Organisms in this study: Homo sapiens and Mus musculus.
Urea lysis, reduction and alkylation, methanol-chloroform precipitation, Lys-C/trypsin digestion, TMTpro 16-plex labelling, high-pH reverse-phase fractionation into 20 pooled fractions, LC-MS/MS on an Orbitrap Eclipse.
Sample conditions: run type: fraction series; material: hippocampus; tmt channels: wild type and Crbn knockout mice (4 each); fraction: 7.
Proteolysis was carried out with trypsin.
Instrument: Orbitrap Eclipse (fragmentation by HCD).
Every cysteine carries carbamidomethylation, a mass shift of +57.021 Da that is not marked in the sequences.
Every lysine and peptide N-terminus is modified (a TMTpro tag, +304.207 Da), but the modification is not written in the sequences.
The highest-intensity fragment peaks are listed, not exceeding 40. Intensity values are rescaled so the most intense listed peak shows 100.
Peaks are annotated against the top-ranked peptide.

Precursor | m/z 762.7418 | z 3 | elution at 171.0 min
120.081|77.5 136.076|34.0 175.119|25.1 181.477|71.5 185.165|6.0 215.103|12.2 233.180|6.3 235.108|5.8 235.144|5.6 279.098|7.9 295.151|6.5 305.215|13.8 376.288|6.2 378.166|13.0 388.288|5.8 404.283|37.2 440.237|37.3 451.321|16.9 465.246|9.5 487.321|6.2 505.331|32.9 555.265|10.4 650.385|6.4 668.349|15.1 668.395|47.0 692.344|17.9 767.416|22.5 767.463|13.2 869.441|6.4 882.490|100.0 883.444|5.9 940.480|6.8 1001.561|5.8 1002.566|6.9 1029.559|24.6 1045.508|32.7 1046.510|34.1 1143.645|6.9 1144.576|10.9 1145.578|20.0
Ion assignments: 175.119 y1 +R, 440.237 y3 +QH, 555.265 y4 +D, 668.349 y5 +L, 767.416 y6 +V, 1045.508 y8 +YD, 1144.576 y9 +V, 404.283 b1 +V, 505.331 b2 +T, 668.395 b3 +Y, 767.463 b4 +V, 882.490 b5 +D, 1029.559 b6 +F, 295.151 y2-NH3, 487.321 b2-H2O, 650.385 b3-H2O, 376.288 a1, 1001.561 a6, 215.103 int. VD, 279.098 int. YD, 378.166 int. YVD, 120.081 Imm-F, 136.076 Imm-Y, 305.215 whole tag, 1002.566 a6 iso1, 1046.510 y8 iso1
Likeliest peptide: VTYVDFLVYDVLDQHR, 99%
Modified residues: only the fixed ones
Molecular formula: C100[13C]7H161N23[15N]2O30
Calculated mass: 2285.2017 Da
Precursor error: +0.8 ppm
Bonds covered: 13 of 15
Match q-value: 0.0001
Protein match: Glutathione S-transferase Mu 2 (Gstm2, P15626)
Species: Mus musculus